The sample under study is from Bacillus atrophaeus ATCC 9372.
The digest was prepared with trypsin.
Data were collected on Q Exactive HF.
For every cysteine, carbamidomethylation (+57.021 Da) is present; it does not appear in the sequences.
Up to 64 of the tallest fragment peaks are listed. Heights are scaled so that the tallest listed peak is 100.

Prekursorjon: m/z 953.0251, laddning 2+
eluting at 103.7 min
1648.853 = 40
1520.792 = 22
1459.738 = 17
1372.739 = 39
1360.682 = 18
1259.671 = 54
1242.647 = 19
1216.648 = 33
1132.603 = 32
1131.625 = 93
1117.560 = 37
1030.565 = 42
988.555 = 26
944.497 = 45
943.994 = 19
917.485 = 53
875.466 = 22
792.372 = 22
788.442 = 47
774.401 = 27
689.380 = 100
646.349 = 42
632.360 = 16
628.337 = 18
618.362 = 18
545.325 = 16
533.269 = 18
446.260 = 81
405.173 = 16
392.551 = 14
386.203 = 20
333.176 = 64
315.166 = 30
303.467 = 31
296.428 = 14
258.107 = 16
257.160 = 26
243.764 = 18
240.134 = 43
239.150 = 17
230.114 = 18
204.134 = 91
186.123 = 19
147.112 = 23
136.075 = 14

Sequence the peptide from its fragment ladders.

Precursor at m/z 953.0251 and 2+, hence neutral mass 1904.036 Da.

With water plus a proton (19.018) as the starting point, the y ladder from the C-terminus reads:
y1 147.112: +128.094 = K
y2 204.134: +57.022 = G
y3 333.176: +129.042 = E
y4 446.260: +113.084 = L/I
y5 545.325: +99.065 = V
y6 632.360: +87.035 = S
y7 689.380: +57.020 = G
y8 788.442: +99.062 = V
y9 917.485: +129.043 = E
y10 1030.565: +113.080 = L/I
y11 1131.625: +101.060 = T
y12 1259.671: +128.046 = Q
y13 1372.739: +113.068 = L/I
y15 1648.853: +276.114 = possibly E + F (order not shown)
Taking the last y ion from MH+ leaves 256.19 = possibly K + K

The b series goes from the N-terminus, and its starting value is a proton (1.007):
b2 257.160: +256.153 = possibly K + Q (order not shown)
b3 386.203: +129.043 = E
b4 533.269: +147.066 = F
b5 646.349: +113.080 = L/I
b6 774.401: +128.052 = Q
b7 875.466: +101.065 = T
b8 988.555: +113.089 = L/I
b10 1216.648: +228.093 = possibly D + L/I, or E + V, or M + P, or N + N (order not shown)
b12 1360.682: +144.034 = possibly G + S (order not shown)

These singly charged ions give only part of the sequence: <256.153>EFLQTLEVGSVLEGK. L stands for leucine or isoleucine, which have the same mass.

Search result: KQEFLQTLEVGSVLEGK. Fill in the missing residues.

- KQ: calculated 256.154, observed 256.153
Peptide mass: 1904.025 Da (calculated).

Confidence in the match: firm, 99%
Labelled peaks: 147.112 y1, 186.123 y2-H2O, 204.134 y2, 230.114 internal-QT, 239.150 b2-H2O, 240.134 b2-NH3, 257.160 b2, 258.107 internal-QE, 315.166 y3-H2O, 333.176 y3, 386.203 b3, 405.173 internal-QEF, 446.260 y4, 533.269 b4, 545.325 y5, 618.362 a5, 628.337 b5-H2O, 632.360 y6, 646.349 b5, 689.380 y7, 774.401 b6, 788.442 y8, 875.466 b7, 917.485 y9, 943.994 prec-H2O 2+, 944.497 prec-NH3 2+, 988.555 b8, 1030.565 y10, 1131.625 y11, 1216.648 b10, 1242.647 y12-NH3, 1259.671 y12, 1360.682 b12, 1372.739 y13, 1648.853 y15